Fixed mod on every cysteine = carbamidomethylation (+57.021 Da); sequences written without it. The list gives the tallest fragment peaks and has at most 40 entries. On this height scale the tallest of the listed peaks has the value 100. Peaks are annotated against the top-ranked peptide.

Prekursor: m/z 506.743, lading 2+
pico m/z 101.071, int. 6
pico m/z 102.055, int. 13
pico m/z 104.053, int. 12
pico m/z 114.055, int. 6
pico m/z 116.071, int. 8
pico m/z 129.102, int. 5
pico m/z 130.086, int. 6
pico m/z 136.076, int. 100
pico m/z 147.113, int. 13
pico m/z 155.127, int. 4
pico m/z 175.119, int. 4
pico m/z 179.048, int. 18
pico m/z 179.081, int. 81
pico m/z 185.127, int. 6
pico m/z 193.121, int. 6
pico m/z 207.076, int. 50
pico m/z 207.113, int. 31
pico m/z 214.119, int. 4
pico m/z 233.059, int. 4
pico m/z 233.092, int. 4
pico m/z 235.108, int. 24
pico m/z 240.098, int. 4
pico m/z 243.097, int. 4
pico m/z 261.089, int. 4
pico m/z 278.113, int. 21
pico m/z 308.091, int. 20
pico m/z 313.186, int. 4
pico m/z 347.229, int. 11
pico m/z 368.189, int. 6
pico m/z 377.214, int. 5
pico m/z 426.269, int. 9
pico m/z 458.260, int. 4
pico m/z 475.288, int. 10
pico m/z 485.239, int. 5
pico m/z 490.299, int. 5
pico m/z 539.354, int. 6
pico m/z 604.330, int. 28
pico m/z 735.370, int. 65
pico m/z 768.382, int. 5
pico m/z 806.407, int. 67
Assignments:
Imm-Q 101.071
Imm-E 102.055
Imm-M 104.053
y1-H2O 129.102
y1-NH3 130.086
Imm-Y 136.076
y1 147.113
a1 179.081
b1 207.076
int(ME) 261.089
b2 278.113
y3 347.229
y6^2+ 368.189
y4-NH3 458.260
y4 475.288
y5 604.330
y6 735.370
y7 806.407
First choice: [Carbamyl]-YAMEQSIK
Est. probability: 0.99
PTMs: carbamylation on the N-terminus
Elemental formula: C43H69N11O15S
Explained intensity: 73%
Cleavages seen: 6 of 7
Protein: Poly(U)-binding-splicing factor PUF60 (PUF60, Q9UHX1)
Residues: 73-80
Order taken from the database: S6-I7

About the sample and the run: Material from Homo sapiens was analysed. Recorded for this sample: material: cells; strain: 143B.TK- and its rho0 derivative (mixed); method: SILAC labelling, Q Exactive; silac mix: rho0 cells versus parental 143B.TK- cells. The digest was prepared with trypsin. Ions fragmented via HCD.